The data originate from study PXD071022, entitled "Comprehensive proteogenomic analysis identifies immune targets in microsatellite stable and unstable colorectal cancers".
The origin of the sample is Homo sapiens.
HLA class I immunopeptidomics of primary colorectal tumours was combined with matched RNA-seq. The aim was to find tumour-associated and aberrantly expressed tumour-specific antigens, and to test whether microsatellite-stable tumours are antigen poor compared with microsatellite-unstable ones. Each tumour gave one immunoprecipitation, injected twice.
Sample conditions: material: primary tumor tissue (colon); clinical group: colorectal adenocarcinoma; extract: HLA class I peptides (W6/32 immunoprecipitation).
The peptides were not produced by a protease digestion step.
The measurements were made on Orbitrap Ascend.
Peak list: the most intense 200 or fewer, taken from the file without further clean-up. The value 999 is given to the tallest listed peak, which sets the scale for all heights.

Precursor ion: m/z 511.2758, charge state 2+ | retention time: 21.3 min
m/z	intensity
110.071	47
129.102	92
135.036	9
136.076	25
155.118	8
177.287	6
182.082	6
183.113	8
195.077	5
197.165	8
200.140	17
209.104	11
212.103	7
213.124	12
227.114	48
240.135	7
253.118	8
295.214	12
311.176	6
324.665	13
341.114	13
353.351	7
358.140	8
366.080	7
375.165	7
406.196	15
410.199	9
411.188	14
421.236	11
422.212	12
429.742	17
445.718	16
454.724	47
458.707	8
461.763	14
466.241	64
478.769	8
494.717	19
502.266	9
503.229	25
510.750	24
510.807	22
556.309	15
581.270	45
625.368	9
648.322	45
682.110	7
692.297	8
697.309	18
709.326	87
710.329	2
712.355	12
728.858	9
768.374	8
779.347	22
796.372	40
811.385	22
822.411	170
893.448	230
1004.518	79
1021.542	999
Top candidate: KALQDGRAY
ID confidence: 99%
Chemical formula: C44H72N14O14; Theoretical neutral mass: 1020.5352 Da; Intensity explained: 67%; Bonds covered: 7 of 8; From protein: CCR4-NOT transcription complex subunit 1 (CNOT1, A5YKK6); Order taken from the database: G6-R7
Fragment matches:
ion	m/z
immonium Y	136.076
y1	182.082
b2-NH3	183.113
b2	200.140
y2	253.118
b3-H2O	295.214
y4	466.241
parent-H2O 2+	502.266
b5	556.309
y5	581.270
y6-NH3	692.297
y6	709.326
y6 iso1	710.329
y7	822.411
y8	893.448
parent	1021.542
Further peaks fit a co-eluting peptide: NPYHNAVHA (2+), giving b2 212.103, y2 227.114, b3 375.165, y6 648.322, b6 697.309, b7 796.372, y7 811.385